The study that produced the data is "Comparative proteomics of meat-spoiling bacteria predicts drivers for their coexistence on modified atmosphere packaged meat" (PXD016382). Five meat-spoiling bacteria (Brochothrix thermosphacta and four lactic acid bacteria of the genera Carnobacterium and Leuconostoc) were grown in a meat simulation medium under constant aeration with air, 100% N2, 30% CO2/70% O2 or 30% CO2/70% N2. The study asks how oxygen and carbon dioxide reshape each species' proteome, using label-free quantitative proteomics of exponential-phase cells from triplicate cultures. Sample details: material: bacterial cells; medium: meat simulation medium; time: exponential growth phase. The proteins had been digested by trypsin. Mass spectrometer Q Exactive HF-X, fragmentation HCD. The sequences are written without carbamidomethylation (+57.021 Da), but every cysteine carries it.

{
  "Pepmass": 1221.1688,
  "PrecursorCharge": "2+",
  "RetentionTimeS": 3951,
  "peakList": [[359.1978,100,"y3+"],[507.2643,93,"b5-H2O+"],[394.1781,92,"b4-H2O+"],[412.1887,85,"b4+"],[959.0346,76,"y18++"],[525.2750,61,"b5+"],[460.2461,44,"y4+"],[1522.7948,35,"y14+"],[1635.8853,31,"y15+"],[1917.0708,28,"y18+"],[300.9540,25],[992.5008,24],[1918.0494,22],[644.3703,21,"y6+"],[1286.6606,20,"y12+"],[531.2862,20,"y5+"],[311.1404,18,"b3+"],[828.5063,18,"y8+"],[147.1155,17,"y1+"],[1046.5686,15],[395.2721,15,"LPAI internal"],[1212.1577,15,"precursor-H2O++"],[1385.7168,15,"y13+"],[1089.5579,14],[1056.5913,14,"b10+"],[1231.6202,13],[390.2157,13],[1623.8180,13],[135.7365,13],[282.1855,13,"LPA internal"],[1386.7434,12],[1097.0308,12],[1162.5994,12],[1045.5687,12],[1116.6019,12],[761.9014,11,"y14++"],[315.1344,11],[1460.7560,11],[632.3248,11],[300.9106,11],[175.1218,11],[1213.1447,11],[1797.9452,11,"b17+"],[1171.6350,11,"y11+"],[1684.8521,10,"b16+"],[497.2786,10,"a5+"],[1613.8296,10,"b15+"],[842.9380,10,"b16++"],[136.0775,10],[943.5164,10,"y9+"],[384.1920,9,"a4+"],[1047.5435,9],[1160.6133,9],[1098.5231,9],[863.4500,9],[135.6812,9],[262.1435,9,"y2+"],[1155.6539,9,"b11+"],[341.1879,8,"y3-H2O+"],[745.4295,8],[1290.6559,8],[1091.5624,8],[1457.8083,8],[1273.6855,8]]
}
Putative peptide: (pyro)-QAQTLPAILHVDEVDALLATPDK (0.99)
Modifications: cyclisation to pyroglutamate on the N-terminus
Chemical formula: C109H177N27O36
Calculated monoisotopic mass: 2440.2850 Da
Bond coverage: 17 of 22
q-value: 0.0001
Residues whose order the peaks leave open: Q1-Q3, P6-I8, E13-V14